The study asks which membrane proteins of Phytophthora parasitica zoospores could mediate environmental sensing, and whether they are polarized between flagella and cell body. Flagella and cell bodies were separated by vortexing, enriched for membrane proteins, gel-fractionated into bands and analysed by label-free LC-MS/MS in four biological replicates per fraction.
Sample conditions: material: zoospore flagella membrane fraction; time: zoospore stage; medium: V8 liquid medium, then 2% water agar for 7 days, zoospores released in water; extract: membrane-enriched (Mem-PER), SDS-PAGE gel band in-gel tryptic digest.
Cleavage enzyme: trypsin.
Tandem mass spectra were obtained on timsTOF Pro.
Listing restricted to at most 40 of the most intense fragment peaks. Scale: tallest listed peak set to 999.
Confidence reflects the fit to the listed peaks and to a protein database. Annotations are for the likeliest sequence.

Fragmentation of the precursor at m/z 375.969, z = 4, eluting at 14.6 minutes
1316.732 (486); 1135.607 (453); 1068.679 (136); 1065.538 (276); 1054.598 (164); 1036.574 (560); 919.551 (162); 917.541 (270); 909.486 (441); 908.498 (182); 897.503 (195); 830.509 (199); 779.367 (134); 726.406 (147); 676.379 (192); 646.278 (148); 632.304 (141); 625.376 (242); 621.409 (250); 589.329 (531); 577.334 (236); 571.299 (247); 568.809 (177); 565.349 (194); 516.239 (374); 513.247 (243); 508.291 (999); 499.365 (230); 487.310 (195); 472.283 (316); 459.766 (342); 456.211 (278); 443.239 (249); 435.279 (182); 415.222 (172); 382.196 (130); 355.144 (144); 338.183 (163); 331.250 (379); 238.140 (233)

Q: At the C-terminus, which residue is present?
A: It is lysine (K).

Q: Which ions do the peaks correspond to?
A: {"y(5)": 589.329, "y(7)": 830.509, "y(8)": 917.541, "y(9)": 1054.598, "y(10)(2+)": 577.334, "y(11)": 1316.732, "y(9)-H2O": 1036.574, "int. HSL": 338.183}

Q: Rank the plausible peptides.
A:
1) IAYVHSLKEEAIK (prob. 98%)

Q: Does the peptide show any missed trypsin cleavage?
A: 1 found, after K8.

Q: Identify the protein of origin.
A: Stomatin protein (AM587_10008372, W2MCM2), residues 101 to 113; it is shared, with other genes numbering 2.